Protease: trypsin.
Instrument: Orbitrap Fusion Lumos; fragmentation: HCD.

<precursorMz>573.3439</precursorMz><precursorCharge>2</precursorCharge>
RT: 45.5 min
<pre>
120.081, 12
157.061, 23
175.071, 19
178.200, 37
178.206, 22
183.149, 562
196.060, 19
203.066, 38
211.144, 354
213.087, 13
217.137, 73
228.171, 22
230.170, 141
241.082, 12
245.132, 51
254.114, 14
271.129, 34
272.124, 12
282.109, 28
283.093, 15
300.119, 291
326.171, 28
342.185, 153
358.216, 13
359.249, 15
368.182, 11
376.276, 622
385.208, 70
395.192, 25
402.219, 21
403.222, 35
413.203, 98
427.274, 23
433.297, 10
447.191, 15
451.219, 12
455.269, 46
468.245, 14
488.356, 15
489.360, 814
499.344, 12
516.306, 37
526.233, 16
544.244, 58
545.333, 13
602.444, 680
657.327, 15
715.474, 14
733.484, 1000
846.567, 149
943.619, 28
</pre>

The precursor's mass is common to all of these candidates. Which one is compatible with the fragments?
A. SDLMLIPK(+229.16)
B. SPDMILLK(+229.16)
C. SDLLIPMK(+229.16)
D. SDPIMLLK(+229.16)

The answer is D, SDPIMLLK(+229.16). Totals of matched b and y ions: 4 for A, 7 for B, 3 for C and 11 for D.

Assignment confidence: 99%
Peaks accounted for: 733.484 (y4) | 489.360 (y2) | 602.444 (y3) | 376.276 (y1) | 183.149 (int(PI-28)) | 211.144 (int(PI)) | 300.119 (b3) | 342.185 (int(PIM)) | 846.567 (y5) | 230.170 (intact tag) | 413.203 (b4) | 217.137 (int(IM-28)) | 385.208 (a4) | 544.244 (b5) | 245.132 (int(IM)) | 455.269 (int(PIML)) | 203.066 (b2) | 943.619 (y6) | 282.109 (b3-18) | 326.171 (int(DPI)) | 395.192 (b4-18) | 175.071 (a2) | 526.233 (b5-18) | 359.249 (y1-17) | 657.327 (b6) | 715.474 (y4-18) | 213.087 (int(DP)) | 358.216 (int(IML)) | 272.124 (a3)